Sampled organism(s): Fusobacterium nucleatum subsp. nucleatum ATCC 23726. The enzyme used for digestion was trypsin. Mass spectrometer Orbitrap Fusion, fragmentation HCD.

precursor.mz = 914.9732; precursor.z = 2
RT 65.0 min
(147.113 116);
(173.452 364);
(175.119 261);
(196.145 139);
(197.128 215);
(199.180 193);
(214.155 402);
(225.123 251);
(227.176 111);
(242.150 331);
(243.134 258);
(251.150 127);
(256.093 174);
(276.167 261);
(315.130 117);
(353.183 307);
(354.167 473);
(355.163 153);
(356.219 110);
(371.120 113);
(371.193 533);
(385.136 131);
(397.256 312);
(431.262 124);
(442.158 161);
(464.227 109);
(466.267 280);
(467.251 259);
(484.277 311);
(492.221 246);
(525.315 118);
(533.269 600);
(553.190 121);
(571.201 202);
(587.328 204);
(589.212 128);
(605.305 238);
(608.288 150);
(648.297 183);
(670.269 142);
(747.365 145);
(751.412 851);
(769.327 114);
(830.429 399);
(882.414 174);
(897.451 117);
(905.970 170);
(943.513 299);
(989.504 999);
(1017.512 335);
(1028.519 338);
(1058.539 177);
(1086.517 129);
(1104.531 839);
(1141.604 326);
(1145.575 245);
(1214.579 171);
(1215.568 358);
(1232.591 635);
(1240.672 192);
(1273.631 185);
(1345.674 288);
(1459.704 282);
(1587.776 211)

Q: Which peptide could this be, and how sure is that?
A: QIELIENGGKVDQETR
Confidence: 0.99

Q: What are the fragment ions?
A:
989.50: y9
1232.59: y11
533.27: y4
371.19: b3
354.17: b3-NH3
214.16: a2
1215.57: y11-NH3
242.15: b2
484.28: b4
353.18: b3-H2O
1345.67: y12
466.27: b4-H2O
175.12: y1
276.17: y2
467.25: b4-NH3
243.13: int. IE
225.12: b2-NH3
199.18: int. LI-CO
648.30: y5
1214.58: y11-H2O
905.97: parent-H2O²⁺
608.29: y11-NH3²⁺
747.37: y6
1086.52: y10-NH3
227.18: int. LI
356.22: int. IEL
Looks chimeric with: ADDGTEVINYPEQHIK (2+), giving y1 147.11, y3 397.26, y4 525.32, b6 589.21, y6 751.41, y8 1028.52, y9 1141.60, y10 1240.67